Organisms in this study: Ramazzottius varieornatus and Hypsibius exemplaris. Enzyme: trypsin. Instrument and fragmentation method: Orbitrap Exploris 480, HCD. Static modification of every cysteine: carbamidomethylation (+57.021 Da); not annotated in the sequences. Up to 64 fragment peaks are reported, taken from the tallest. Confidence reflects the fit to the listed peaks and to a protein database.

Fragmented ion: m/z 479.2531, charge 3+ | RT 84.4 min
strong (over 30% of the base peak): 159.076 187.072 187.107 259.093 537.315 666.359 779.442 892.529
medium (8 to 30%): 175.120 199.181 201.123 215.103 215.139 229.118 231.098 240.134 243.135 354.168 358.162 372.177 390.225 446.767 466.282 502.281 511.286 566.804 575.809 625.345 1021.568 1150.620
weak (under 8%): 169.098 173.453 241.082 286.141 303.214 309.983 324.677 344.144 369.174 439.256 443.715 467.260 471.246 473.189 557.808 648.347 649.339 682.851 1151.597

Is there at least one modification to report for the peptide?
None.

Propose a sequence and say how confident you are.
- ADVEELIEAYKR [99%]

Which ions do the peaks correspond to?
159.076: a2 | 175.120: y1 | 187.072: b2 | 187.107: DV-CO internal | 201.123: VE-CO internal | 215.103: DV internal | 215.139: EL-CO internal | 229.118: VE internal | 231.098: EE-CO internal | 241.082: EE-H2O internal | 243.135: EL internal | 259.093: EE internal | 286.141: b3 | 303.214: y2 | 324.677: y5-H2O(2+) | 344.144: DVE internal | 354.168: EEL-H2O internal | 358.162: VEE internal | 372.177: EEL internal | 390.225: y6(2+) | 446.767: y7(2+) | 466.282: y3 | 471.246: VEEL internal | 473.189: DVEE internal | 502.281: y8-H2O(2+) | 511.286: y8(2+) | 537.315: y4 | 566.804: y9-H2O(2+) | 575.809: y9(2+) | 625.345: y10(2+) | 648.347: y5-H2O | 649.339: y5-NH3 | 666.359: y5 | 682.851: y11(2+) | 779.442: y6 | 892.529: y7 | 1021.568: y8 | 1150.620: y9